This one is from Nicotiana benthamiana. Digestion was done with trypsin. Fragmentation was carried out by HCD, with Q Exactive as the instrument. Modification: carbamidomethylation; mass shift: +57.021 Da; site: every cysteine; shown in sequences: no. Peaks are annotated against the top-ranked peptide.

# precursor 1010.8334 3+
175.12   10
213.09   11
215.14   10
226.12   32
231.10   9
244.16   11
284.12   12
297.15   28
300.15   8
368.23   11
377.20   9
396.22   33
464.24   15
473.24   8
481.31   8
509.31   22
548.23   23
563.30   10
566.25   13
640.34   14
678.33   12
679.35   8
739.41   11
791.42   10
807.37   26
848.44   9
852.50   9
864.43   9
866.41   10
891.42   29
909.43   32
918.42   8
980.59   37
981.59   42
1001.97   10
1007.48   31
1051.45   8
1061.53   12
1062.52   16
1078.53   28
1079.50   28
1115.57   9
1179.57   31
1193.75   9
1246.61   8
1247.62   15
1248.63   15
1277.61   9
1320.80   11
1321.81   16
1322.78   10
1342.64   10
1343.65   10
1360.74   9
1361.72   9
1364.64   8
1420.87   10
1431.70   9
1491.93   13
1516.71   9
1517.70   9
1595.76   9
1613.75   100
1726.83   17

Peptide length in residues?
28 residues.

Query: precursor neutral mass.
3029.478 Da, which is the difference m/z − 1.00728 multiplied by 3.

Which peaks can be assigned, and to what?
377.20 [y3] | 464.24 [y4] | 563.30 [y5] | 678.33 [y6] | 791.42 [y7] | 1007.48 [y9] | 1078.53 [y10] | 1179.57 [y11] | 1342.64 [y12] | 1516.71 [y14] | 1613.75 [y15] | 807.37 [y15^2] | 1726.83 [y16] | 1061.53 [y20^2] | 231.10 [b2] | 566.25 [b5] | 909.43 [b8] | 1595.76 [y15-H2O] | 213.09 [b2-H2O] | 284.12 [b3-H2O] | 548.23 [b5-H2O] | 891.42 [b8-H2O] | 226.12 [int PQ] | 297.15 [int PQA] | 396.22 [int VPQA] | 509.31 [int PQAVL] | 640.34 [int PFVPQA] | 1343.65 [y12 13C] | 1517.70 [y14 13C]

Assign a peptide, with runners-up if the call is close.
ETAYTPFVPQAVLPSSYTASEIDVSTEK (99%)

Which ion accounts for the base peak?
The identity of the m/z 1613.75 peak is y15: the last 15 residues (PSSYTASEIDVSTEK), charge 1+.

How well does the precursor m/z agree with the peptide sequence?
Error +0.9 ppm vs. calculated m/z 1010.8325.